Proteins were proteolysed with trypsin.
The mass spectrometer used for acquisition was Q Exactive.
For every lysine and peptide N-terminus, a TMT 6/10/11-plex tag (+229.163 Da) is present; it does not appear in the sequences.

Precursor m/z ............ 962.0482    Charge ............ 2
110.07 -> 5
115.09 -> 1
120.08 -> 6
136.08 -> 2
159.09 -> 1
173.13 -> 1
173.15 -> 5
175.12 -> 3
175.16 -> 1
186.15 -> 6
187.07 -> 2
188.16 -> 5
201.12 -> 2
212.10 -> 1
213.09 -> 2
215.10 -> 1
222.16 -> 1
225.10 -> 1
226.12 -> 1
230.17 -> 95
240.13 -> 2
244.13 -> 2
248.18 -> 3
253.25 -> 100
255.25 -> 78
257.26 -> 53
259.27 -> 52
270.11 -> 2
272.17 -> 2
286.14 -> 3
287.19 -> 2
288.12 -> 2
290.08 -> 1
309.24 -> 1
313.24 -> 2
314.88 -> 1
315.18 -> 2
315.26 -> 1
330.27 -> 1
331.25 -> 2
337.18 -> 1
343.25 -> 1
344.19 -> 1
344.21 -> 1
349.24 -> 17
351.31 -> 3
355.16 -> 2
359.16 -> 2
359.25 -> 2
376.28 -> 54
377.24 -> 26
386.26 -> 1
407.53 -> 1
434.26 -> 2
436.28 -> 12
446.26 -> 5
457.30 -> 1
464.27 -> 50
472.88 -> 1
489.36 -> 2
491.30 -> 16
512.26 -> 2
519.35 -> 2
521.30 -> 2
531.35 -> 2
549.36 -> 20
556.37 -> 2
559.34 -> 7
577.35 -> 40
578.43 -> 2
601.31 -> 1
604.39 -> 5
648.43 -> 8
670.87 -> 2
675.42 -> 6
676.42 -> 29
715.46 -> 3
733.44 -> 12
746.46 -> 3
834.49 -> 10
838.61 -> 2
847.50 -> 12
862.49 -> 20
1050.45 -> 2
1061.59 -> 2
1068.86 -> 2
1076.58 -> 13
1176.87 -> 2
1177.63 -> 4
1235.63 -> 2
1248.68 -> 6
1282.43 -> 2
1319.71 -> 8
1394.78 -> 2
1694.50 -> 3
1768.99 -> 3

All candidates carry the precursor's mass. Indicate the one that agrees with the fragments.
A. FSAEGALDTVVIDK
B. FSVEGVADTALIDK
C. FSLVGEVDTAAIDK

Pick C, FSLVGEVDTAAIDK. Matched b and y ions stand at 6 for A, 6 for B and 17 for C.

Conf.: 99%
Peak annotations:
376.28 y1
491.30 y2
604.39 y3
675.42 y4
746.46 y5
847.50 y6
1061.59 y8
377.24 b1
464.27 b2
577.35 b3
676.42 b4
733.44 b5
862.49 b6
1076.58 b8
1177.63 b9
1248.68 b10
1319.71 b11
359.25 y1-NH3
446.26 b2-H2O
559.34 b3-H2O
349.24 a1
436.28 a2
549.36 a3
648.43 a4
834.49 a6
173.13 internal-SL-CO
187.07 internal-GE
201.12 internal-SL
215.10 internal-VD
226.12 internal-TAA-H2O
244.13 internal-TAA
270.11 internal-DTA-H2O
286.14 internal-VGE
288.12 internal-DTA
359.16 internal-DTAA
120.08 immonium F
230.17 tag ion